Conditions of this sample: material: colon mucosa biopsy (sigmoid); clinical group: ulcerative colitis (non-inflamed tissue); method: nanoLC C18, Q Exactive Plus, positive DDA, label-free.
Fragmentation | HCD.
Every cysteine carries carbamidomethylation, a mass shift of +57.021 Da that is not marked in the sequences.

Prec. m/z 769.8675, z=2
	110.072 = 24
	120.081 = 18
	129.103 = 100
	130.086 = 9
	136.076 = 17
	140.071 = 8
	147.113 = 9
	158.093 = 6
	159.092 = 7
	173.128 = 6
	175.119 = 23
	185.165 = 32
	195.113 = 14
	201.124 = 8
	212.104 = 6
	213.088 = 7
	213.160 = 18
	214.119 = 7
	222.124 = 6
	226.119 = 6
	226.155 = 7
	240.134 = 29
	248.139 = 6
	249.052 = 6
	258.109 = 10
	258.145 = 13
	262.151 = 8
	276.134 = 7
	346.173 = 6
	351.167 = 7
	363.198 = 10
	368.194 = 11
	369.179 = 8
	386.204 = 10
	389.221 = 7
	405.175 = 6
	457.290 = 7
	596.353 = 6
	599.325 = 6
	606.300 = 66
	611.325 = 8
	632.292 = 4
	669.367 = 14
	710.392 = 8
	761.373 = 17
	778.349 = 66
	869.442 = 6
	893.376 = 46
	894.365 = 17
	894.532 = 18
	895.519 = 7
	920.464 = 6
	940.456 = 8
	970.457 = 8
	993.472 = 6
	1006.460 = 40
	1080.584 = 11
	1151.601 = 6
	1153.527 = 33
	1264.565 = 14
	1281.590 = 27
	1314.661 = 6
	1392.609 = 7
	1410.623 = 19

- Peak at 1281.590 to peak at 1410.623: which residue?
  The peaks are 129.033 apart, matching glutamate (E) with residue mass 129.043.

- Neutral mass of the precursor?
  (m/z − 1.00728) × 2 = 1537.720 Da.

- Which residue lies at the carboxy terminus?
  Arginine, i.e. R.

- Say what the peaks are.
  y1 +R = 175.119; y2 +S = 262.151; y3 +T = 363.198; y5 +GW = 606.300; y7 +GD = 778.349; y8 +D = 893.376; y9 +L = 1006.460; y10 +F = 1153.527; y11 +Q = 1281.590; y12 +E = 1410.623; b2 +KE = 258.145; b3 +Q = 386.204; y1-NH3 = 158.093; y3-NH3 = 346.173; y11-NH3 = 1264.565; y11-H2O++ = 632.292; y12-H2O = 1392.609; b2-H2O = 240.134; b3-H2O = 368.194; b3-NH3 = 369.179; internal QF-CO = 248.139; internal EQ = 258.109; internal QF = 276.134; internal QFL = 389.221; internal EQF = 405.175; immonium F = 120.081; immonium W = 159.092

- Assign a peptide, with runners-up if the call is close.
  KEQFLDGDGWTSR - near certain

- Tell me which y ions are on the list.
  y1, y2, y3, y5, y7, y8, y9, y10, y11 and y12.